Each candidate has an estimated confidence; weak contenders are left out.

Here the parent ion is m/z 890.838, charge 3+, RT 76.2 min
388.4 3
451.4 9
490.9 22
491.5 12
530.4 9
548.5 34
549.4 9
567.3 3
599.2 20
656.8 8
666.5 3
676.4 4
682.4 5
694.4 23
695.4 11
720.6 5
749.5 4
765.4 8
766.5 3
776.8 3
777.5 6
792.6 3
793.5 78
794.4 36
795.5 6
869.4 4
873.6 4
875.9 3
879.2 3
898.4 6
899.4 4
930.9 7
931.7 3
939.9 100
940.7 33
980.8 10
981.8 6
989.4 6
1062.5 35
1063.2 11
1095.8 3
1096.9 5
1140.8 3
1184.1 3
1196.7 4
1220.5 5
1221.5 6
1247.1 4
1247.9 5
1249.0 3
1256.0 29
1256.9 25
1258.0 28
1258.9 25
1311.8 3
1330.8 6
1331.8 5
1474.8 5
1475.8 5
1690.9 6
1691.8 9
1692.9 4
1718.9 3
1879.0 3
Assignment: (tmtpro)-SSSQVPPMLQDTDK(tmtpro)PK(tmtpro) (prob. 0.99)
Formula: C98[13C]21H199N23[15N]6O36S
Monoisotopic mass: 2669.4880 Da
Matched intensity: 60%
Cleavages seen: 10 of 15
From protein: Protein LYRIC (Mtdh, Q9Z1W6)
Residues: 531-546
Neutral mass: 2669.492 Da
Peaks accounted for:
ion	m/z
y11^2+	939.9
b5	793.5
b5 iso1	794.4
b14^2+	1062.5
y2	548.5
b4	694.4
y3^2+	490.9
y5^2+	599.2
b4 iso1	695.4
y3	980.8
y1	451.4
y2-H2O	530.4
y2 iso1	549.4
a5	765.4
b13	1690.9
y3 iso1	981.8
b11 iso1	1475.8
y14^2+	1096.9
b11	1474.8
y7^2+	720.6
b6-NH3	873.6
y5	1196.7
b4-H2O	676.4
y6	1311.8
y4	1095.8

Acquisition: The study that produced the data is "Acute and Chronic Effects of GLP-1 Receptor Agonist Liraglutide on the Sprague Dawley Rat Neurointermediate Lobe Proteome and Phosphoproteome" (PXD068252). Taxon: Rattus norvegicus. Conditions of this sample: material: neurointermediate lobe of pituitary; strain: Sprague Dawley; fraction: 10. Digestion enzyme: trypsin. Mass spectrometer Orbitrap Fusion Lumos, fragmentation CID. The fragment scans are low resolution (about ±0.5 m/z).